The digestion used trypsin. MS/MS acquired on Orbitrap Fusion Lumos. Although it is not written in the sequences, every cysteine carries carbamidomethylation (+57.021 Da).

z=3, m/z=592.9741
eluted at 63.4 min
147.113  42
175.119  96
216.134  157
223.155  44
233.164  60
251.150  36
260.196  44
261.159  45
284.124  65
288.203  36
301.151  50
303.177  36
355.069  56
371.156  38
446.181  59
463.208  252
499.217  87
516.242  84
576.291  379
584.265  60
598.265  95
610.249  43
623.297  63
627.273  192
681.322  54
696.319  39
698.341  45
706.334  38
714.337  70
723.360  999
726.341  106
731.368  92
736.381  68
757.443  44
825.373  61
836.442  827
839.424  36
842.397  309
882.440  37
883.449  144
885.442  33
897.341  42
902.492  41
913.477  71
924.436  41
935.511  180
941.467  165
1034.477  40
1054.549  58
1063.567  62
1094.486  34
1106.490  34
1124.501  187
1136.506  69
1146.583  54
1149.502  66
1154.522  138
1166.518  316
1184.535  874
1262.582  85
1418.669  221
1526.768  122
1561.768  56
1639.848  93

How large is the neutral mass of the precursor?
1775.900 Da [(m/z − 1.00728) × 3].

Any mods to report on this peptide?
No modification to report.

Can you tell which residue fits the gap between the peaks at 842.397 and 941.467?
They sit 99.070 apart, and that matches valine (V) (residue mass 99.068).

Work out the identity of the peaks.
ion	m/z
y1	175.119
b2	216.134
LF-CO internal	233.164
LF internal	261.159
PGE internal	284.124
y2	303.177
PGES internal	371.156
y3-NH3	446.181
y3	463.208
PGESQ internal	499.217
y4	576.291
PGESQQ internal	627.273
y5-NH3	706.334
b7	714.337
y5	723.360
b8-NH3	825.373
y6	836.442
b8	842.397
a9	913.477
b9-NH3	924.436
y7	935.511
b9	941.467
b10	1054.549
y8	1063.567
y13	1561.768

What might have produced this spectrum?
SKPGESQQVLFLCQR, probability 0.99

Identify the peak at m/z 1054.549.
That peak, m/z 1054.549, is b10: the first 10 residues (SKPGESQQVL), charge 1+.